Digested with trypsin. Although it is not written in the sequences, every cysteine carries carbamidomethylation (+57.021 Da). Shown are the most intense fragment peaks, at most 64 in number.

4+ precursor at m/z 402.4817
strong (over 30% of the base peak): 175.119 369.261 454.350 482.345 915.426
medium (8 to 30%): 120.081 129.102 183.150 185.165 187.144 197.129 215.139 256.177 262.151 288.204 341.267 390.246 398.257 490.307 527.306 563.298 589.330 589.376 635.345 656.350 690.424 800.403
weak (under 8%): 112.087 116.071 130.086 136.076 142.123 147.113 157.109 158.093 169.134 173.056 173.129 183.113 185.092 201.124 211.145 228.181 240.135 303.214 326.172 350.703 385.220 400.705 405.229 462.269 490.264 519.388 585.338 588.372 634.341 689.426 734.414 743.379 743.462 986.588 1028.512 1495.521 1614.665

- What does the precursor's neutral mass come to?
  It is 1605.898 Da, since (m/z − 1.00728) × 4 gives that value.

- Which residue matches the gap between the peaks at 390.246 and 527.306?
  It works out to 137.060, which fits histidine (H) (residue mass 137.059).

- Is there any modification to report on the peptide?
  No reportable modification.

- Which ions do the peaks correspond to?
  {"112.09": "R-17 immonium", "120.08": "b2-17(2+)", "157.11": "y1-18", "158.09": "y1-17", "173.06": "int DG", "175.12": "y1", "183.15": "int LP-28", "211.15": "int LP", "228.18": "a2", "256.18": "b2", "303.21": "y2", "326.17": "int PID", "341.27": "a3", "369.26": "b3", "390.25": "y3", "400.71": "y7(2+)", "454.35": "a4", "482.35": "b4", "527.31": "y4", "656.35": "y5", "743.38": "y6", "800.40": "y7", "915.43": "y8", "1028.51": "y9"}

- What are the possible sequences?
  RVLLPIDGSEHSKR
Probability: 99%

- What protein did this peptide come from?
  Putative universal stress protein (A0A3Q0KE02), residues 8 to 21; number of other genes with the same peptide: 1.

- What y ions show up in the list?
  y1, y2, y3, y4, y5, y6, y7, y8 and y9.

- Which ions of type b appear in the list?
  b2, b3 and b4.